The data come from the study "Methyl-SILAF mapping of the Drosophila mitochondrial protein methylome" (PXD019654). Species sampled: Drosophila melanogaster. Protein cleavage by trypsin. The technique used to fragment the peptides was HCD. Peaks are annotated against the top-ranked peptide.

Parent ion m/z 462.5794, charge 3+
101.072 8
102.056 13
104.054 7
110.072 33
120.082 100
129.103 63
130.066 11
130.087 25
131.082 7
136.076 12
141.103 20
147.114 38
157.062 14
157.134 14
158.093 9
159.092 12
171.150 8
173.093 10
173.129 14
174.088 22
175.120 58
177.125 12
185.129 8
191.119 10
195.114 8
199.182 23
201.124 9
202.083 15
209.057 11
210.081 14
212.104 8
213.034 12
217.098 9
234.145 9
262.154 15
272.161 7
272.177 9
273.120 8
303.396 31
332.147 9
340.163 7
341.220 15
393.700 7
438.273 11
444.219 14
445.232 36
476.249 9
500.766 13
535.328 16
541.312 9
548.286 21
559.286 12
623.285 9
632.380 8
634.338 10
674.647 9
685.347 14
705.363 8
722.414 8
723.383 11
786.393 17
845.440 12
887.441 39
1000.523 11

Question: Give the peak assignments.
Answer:
mz,ion
147.114,y1 +K
548.286,y4 +SWQ
685.347,y5 +H
786.393,y6 +T
393.700,y6 2+
887.441,y7 +T
444.219,y7 2+
1000.523,y8 +I
500.766,y8 2+
202.083,b2 +NS
273.120,b3 +A
129.103,y1-H2O
130.087,y1-NH3
174.088,a2
272.161,SAL internal
340.163,TTH internal
101.072,immonium Q
110.072,immonium H
159.092,immonium W

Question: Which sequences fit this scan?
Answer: NSALITTHSWQK (0.99)
Likely co-fragmented peptide: VVYTPPPPPPPPK (3+, m/z 462.60): y3 341.220, y4 438.273, y5 535.328, y6 632.380